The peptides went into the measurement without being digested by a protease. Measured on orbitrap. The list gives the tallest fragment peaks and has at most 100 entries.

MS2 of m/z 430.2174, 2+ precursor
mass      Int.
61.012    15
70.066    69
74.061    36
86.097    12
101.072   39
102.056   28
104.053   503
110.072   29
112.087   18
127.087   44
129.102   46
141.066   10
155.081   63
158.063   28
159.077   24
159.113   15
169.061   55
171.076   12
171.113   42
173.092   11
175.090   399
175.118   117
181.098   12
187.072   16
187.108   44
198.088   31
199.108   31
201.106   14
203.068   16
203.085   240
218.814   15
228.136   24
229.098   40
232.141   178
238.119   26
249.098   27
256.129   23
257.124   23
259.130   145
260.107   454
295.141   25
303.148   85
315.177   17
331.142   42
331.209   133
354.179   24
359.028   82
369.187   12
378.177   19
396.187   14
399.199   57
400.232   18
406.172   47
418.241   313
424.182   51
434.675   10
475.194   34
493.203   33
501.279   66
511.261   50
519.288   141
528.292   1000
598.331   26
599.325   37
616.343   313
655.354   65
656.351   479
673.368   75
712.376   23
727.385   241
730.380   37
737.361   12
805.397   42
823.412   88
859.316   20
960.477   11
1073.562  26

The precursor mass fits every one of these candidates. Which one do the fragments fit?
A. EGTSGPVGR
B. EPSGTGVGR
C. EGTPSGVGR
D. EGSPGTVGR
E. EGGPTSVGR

Option: E; peptide: EGGPTSVGR. Per candidate, the matched b and y ions number 6 for A, 4 for B, 6 for C, 6 for D and 9 for E.

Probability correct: 0.99
What each peak is:
70.07,immonium P
74.06,immonium T
102.06,a1
112.09,immonium R-NH3
159.08,a2
169.06,b2-H2O
175.12,y1
187.07,b2
232.14,y2
238.12,GPT-H2O internal
256.13,GPT internal
331.21,y3
400.23,y4-H2O
418.24,y4
424.18,b5-H2O
501.28,y5-H2O
519.29,y5
598.33,y6-H2O
616.34,y6
655.35,y7-H2O
673.37,y7
712.38,y8-H2O
730.38,y8